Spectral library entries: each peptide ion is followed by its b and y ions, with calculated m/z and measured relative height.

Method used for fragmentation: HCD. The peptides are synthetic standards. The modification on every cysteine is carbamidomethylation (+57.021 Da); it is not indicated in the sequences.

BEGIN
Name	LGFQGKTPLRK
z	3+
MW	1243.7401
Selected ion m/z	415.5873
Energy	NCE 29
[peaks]
[171.113,50] b2,
[257.179,40] y4++,
[303.214,20] y2,
[307.703,20] y5++,
[400.261,40] y7++,
[416.298,20] y3,
[464.290,90] y8++,
[513.351,240] y4,
[537.825,170] y9++,
[566.335,1000] y10++,
[614.398,160] y5,
[742.493,40] y6,
[799.515,200] y7,
[927.573,30] y8
END

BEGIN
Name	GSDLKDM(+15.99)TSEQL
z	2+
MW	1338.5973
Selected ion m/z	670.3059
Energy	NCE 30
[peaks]
[132.102,452] y1,
[145.061,260] b2,
[260.088,712] b3,
[260.160,1000] y2,
[373.172,493] b4,
[389.203,110] y3,
[432.692,137] b8++,
[476.208,151] b9++,
[540.729,247] b10++,
[598.279,164] y10++,
[604.759,123] b11++,
[616.294,260] b6,
[763.329,356] b7,
[864.377,740] b8,
[951.409,616] b9,
[967.440,301] y8,
[1080.451,808] b10,
[1208.510,219] b11
END

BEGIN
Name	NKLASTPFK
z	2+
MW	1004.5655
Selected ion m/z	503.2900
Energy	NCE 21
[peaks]
[147.113,50] y1,
[243.145,410] b2,
[356.229,300] b3,
[391.234,90] y3,
[427.266,90] b4,
[446.269,130] y8++,
[492.282,40] y4,
[514.298,20] b5,
[579.314,150] y5,
[615.346,40] b6,
[650.351,630] y6,
[763.435,1000] y7,
[859.467,50] b8
END

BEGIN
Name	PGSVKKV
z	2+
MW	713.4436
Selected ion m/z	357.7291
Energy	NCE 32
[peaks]
[118.086,320] y1,
[155.081,750] b2,
[242.114,870] b3,
[246.181,930] y2,
[299.190,540] b6++,
[341.182,410] b4,
[374.276,490] y3,
[469.277,330] b5,
[473.345,130] y4,
[560.377,250] y5,
[617.398,1000] y6
END